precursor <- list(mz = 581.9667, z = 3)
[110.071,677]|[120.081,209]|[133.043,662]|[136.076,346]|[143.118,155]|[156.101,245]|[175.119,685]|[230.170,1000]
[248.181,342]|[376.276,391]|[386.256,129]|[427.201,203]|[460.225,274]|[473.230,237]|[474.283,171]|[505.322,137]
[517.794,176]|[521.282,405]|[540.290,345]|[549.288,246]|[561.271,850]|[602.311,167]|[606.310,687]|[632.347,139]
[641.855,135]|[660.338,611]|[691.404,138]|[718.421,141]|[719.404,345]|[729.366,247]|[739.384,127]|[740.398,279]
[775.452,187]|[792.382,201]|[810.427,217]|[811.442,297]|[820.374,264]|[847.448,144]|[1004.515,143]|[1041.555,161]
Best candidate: (tmt)-DDTVC(cam)LAK(lac)LHDR
Conf.: moderate, 75%
Measured neutral mass: 1742.878 Da
Labelled peaks: 230.170 intact tag, 561.271 b3+, 175.119 y1+, 110.071 imm H, 133.043 imm C(cam), 660.338 b4+, 540.290 y4+, 811.442 y6+, 740.398 y5+, 460.225 b2+, 820.374 b5+, 427.201 y3+, 632.347 a4+

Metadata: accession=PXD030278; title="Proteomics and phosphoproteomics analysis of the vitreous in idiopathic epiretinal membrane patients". The analysed material came from Homo sapiens. Experimental condition: material: vitreous humor. The digestion used trypsin. The measurements used Orbitrap Exploris 480 as the mass spectrometer and HCD for fragmentation.